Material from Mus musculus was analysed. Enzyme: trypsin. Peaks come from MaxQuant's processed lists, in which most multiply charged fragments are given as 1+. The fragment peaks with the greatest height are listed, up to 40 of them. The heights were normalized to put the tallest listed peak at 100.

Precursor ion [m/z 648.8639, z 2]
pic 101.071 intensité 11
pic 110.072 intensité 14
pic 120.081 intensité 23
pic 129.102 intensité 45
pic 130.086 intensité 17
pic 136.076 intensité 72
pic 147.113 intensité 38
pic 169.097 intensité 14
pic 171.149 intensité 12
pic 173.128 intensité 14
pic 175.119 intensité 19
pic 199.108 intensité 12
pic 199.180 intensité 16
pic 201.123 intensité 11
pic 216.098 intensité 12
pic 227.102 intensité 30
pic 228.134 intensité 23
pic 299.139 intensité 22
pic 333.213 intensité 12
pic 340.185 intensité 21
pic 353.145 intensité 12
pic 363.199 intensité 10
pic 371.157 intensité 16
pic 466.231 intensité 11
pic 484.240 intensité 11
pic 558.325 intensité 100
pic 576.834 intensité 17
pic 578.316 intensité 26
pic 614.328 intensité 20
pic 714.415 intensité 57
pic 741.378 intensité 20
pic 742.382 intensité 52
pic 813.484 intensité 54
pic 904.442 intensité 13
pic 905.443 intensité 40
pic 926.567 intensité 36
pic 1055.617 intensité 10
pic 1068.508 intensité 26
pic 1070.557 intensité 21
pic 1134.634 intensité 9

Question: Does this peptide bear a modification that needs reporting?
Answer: Yes, formylation on K7.

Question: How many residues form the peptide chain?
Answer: 13 residues long.

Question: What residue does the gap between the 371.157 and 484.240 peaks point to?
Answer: Observed 113.083, residue mass 113.084, matched to leucine or isoleucine (L/I).

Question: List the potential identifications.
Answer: SGPELVK(fo)PGASVK (prob. 0.90)

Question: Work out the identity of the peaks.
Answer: {"129.10": "y1-18", "130.09": "y1-17", "147.11": "y1", "199.11": "PE-28 internal", "216.10": "GAS internal", "227.10": "PE internal", "333.21": "y3", "340.19": "PEL internal", "353.15": "b4-18", "371.16": "b4", "466.23": "b5-18", "484.24": "b5", "558.33": "y6", "576.83": "y11^2", "714.42": "y7", "813.48": "y8", "926.57": "y9", "1055.62": "y10"}

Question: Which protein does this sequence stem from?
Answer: Ig heavy chain V region AC38 205.12 (P06330), residues 7 to 19 (shared; other genes: 28).

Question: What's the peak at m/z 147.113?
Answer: The m/z 147.113 peak is y1, meaning the last residue (K), charge 1+.